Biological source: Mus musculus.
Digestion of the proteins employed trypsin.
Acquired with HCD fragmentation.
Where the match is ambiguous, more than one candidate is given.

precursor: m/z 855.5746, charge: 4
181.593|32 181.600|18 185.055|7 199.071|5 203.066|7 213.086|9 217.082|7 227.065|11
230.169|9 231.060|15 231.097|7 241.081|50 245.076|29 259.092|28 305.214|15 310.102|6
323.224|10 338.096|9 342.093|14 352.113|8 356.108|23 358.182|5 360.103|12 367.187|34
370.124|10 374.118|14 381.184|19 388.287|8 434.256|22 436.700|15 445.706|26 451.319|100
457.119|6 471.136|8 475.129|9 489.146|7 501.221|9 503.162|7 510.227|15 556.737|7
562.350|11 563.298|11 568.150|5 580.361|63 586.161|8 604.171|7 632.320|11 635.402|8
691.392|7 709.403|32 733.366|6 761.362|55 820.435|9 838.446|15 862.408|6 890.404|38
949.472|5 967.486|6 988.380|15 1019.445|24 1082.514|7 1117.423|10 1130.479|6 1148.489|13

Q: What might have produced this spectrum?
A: [+304.2071]-EES[+79.9663]EEEEEDDEDDDEEDEEEEK[+304.2071] (confidence 99%)

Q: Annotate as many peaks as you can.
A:
mz,ion
451.319,y1
580.361,y2
761.362,b4-H3PO4
241.081,int. EE-H2O
890.404,b5-H3PO4
709.403,y3
245.076,int. ED
259.092,int. EE
1019.445,b6-H3PO4
356.108,int. EED-H2O
434.256,b1
231.060,int. DD
838.446,y4
988.380,b5
305.214,tag ion
374.118,int. EED
342.093,int. EDD-H2O
1148.489,b7-H3PO4
360.103,int. EDD
562.350,y2-H2O
563.298,b2
227.065,int. ED-H2O
632.320,b3-H3PO4
1117.423,b6
475.129,int. DDED
820.435,y4-H2O
217.082,int. ED-CO
1082.514,y6
231.097,int. EE-CO
691.392,y3-H2O
203.066,int. DD-CO
489.146,int. EEDD
503.162,int. EEED
967.486,y5
949.472,y5-H2O

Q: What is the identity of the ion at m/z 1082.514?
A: The ion y6 accounts for m/z 1082.514: the last 6 residues (DEEEEK), charge 1+.

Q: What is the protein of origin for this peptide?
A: Protein DEK (Dek, Q7TNV0), residues 31 to 52.

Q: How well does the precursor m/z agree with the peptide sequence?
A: Theoretical m/z 855.5763; mass error -2.0 ppm.